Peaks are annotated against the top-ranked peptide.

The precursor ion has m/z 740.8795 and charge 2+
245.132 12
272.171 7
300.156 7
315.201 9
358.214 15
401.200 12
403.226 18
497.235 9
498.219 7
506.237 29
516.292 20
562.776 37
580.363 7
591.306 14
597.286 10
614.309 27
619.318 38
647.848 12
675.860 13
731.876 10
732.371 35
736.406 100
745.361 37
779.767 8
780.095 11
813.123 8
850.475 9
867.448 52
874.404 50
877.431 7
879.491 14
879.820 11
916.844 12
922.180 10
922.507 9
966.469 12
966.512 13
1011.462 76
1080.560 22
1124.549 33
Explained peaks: 403.226 (y3 +EVR); 736.406 (y6 +PHV); 867.448 (y7 +M); 966.512 (y8 +V); 1080.560 (y9 +N); 591.306 (y10++ +T); 647.848 (y11++ +L); 300.156 (b3 +DAL); 401.200 (b4 +T); 614.309 (b6 +NV); 745.361 (b7 +M); 497.235 (b5-H2O); 498.219 (b5-NH3); 597.286 (b6-NH3); 731.876 (p-H2O++); 732.371 (p-NH3++)
Peptide candidates:
1. DALTNVMPHVEVR (prob. 99%)
Molecular formula: C63H105N19O20S; Precursor error: -4.0 ppm; Intensity explained: 46%; Cleavages seen: 7 of 12; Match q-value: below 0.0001; Measured neutral mass: 1479.744 Da; Order not shown by the fragments: D1-A2, P8-V10, E11-R13
Further peaks fit a co-eluting peptide: MLILHENDLMPR (2+), giving 245.132 (b2); 272.171 (y2); 358.214 (b3); 516.292 (y4); 874.404 (y7); 966.469 (b8); 1011.462 (y8); 1124.549 (y9)

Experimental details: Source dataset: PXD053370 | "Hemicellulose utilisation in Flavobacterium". The material is from Flavobacterium sp. F52. Conditions of this sample: strain: DSM2064 (UW101); material: whole cells; medium: minimal A medium with glucose. Enzyme: trypsin. Data were collected on Orbitrap Fusion.